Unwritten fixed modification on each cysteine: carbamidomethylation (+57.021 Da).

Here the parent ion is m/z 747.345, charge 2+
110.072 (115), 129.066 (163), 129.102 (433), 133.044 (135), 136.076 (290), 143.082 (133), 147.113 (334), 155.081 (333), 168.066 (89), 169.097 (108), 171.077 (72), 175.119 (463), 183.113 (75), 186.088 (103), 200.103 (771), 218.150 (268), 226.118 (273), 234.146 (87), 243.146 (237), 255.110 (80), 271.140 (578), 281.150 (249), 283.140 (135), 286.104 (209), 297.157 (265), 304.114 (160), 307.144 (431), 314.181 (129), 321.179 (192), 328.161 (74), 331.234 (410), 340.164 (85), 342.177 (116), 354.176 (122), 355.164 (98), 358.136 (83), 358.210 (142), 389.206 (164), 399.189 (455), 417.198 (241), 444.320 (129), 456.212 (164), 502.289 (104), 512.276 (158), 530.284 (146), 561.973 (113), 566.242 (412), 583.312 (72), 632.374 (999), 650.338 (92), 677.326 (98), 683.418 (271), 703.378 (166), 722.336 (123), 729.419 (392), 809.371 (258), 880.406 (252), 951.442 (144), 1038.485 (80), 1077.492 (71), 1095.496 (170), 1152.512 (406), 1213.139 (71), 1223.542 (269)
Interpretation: AGAAAGGSAASGVCVCK
Posterior probability: 0.99
Formula: C58H100N20O22S2
Matched intensity: 40%
Source protein: Insulin-like growth factor-binding protein 7 (IGFBP7, A0A8I3P1V2)
Taxon: Canis lupus
Precursor neutral mass: 1492.675 Da
Ions assigned:
110.072 115 unknown
129.066 163 b2
129.102 433 y1-H2O
133.044 135 imm(C(cam))
136.076 290 unknown
143.082 133 unknown
147.113 334 y1
155.081 333 unknown
168.066 89 unknown
169.097 108 unknown
171.077 72 unknown
175.119 463 unknown
183.113 75 unknown
186.088 103 AGG internal
200.103 771 b3
218.150 268 unknown
226.118 273 unknown
234.146 87 unknown
243.146 237 a4
255.110 80 unknown
271.140 578 b4
281.150 249 unknown
283.140 135 unknown
286.104 209 unknown
297.157 265 unknown
304.114 160 unknown
307.144 431 y2
314.181 129 a5
321.179 192 unknown
328.161 74 unknown
331.234 410 unknown
340.164 85 unknown
342.177 116 b5
354.176 122 unknown
355.164 98 unknown
358.136 83 unknown
358.210 142 unknown
389.206 164 unknown
399.189 455 unknown
417.198 241 unknown
444.320 129 unknown
456.212 164 unknown
502.289 104 unknown
512.276 158 unknown
530.284 146 unknown
561.973 113 unknown
566.242 412 y4
583.312 72 unknown
632.374 999 unknown
650.338 92 unknown
677.326 98 unknown
683.418 271 unknown
703.378 166 unknown
722.336 123 y6
729.419 392 unknown
809.371 258 y7
880.406 252 y8
951.442 144 y9
1038.485 80 y10
1077.492 71 y11-H2O
1095.496 170 y11
1152.512 406 y12
1213.139 71 unknown
1223.542 269 y13

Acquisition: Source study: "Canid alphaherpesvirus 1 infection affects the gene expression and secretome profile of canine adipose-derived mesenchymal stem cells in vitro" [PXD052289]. Sample organism: Canis lupus familiaris. Conditions of this sample: material: secretome (conditioned medium) of adipose-derived mesenchymal stem cells; medium: DMEM low glucose. Proteins were subjected to digestion with trypsin. Instrument used: Q Exactive Plus.